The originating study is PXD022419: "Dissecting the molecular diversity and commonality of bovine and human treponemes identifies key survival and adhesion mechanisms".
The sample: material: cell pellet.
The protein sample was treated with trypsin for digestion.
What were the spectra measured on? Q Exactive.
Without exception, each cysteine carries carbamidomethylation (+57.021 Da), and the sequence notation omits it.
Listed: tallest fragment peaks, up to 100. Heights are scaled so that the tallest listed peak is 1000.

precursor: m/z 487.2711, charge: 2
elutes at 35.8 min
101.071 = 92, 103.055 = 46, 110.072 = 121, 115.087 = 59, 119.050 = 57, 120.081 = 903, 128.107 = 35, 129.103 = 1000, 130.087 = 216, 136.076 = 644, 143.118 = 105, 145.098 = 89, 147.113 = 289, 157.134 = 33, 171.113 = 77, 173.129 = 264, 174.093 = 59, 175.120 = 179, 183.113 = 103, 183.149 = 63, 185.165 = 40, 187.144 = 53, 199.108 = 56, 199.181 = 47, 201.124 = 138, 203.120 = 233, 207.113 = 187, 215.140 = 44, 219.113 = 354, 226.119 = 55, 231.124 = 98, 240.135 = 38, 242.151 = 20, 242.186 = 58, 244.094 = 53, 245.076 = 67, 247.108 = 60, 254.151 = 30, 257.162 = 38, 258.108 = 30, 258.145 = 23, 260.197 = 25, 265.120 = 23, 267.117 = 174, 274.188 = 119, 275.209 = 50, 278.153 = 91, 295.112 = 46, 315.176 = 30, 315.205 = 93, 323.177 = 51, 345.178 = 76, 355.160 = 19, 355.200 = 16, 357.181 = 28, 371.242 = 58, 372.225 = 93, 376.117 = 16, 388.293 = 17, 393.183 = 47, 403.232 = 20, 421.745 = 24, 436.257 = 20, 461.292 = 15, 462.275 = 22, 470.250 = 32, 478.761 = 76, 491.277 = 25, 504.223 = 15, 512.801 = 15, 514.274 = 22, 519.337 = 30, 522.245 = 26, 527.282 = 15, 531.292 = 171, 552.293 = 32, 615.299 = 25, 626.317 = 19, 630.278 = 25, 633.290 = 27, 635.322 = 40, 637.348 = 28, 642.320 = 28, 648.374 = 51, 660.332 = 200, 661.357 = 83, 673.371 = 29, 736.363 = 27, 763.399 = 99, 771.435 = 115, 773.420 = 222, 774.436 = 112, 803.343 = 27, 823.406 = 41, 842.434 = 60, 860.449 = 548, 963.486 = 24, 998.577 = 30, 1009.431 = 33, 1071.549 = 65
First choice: ISLEQEVR (very high)
Elemental formula: C41H72N12O15 | Theoretical neutral mass: 972.5240 Da | Precursor error: +3.7 ppm | Matched intensity: 23%
What each peak is:
175.12	y1
274.19	y2
403.23	y3
531.29	y4
660.33	y5
773.42	y6
860.45	y7
201.12	b2
257.16	y2-NH3
642.32	y5-H2O
842.43	y7-H2O
183.11	b2-H2O
173.13	a2
478.76	prec-NH3++
357.18	internal QEV
101.07	imm Q
Further peaks fit a co-eluting peptide: YMVTAEDEMLKK (3+, m/z 486.57): y1 147.11, y2 275.21, b2 295.11, y3 388.29, y4 519.34, y5 648.37, y8 963.49